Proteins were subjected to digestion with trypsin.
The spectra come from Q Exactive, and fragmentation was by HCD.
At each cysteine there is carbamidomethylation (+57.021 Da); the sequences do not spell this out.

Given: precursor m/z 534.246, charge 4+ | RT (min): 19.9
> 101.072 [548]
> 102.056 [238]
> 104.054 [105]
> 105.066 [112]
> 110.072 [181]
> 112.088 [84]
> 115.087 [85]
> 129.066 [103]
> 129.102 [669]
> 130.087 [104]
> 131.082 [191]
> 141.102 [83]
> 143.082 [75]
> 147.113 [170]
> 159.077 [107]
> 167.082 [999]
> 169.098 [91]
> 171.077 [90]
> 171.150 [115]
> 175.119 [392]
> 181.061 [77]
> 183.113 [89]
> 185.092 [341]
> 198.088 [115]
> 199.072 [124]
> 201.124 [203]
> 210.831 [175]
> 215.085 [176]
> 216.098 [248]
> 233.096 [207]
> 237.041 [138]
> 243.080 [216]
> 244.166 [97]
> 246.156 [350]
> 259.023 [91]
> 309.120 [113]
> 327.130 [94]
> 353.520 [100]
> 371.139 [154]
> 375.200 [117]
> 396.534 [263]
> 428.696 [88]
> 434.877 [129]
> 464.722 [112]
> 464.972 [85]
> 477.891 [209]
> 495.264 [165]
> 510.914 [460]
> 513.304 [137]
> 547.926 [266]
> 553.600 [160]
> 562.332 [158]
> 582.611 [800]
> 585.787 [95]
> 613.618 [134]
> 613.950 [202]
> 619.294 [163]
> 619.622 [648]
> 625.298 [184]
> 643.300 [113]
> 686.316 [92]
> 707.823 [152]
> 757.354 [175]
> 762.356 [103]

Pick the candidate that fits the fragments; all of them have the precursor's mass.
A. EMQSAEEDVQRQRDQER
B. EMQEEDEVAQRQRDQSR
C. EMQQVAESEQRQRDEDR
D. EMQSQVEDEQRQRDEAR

D - EMQSQVEDEQRQRDEAR. The b and y ion matches total 4 for A, 3 for B, 3 for C and 11 for D.

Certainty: secure
Peak identities: y_14+++ 582.61; immonium Q 101.07; y_12+++ 510.91; y_1 175.12; y_2 246.16; y_9+++ 396.53; a_1 102.06; b_2-H2O 243.08; y_11+++ 477.89; a_2 233.10; y_15+++ 625.30; y_6-NH3 757.35; y_13+++ 553.60; b_3-H2O 371.14; y_11-NH3++ 707.82; y_10+++ 434.88; y_3 375.20; y_10-NH3++ 643.30; immonium M 104.05; y_8+++ 353.52; y_9-NH3++ 585.79; immonium R-NH3 112.09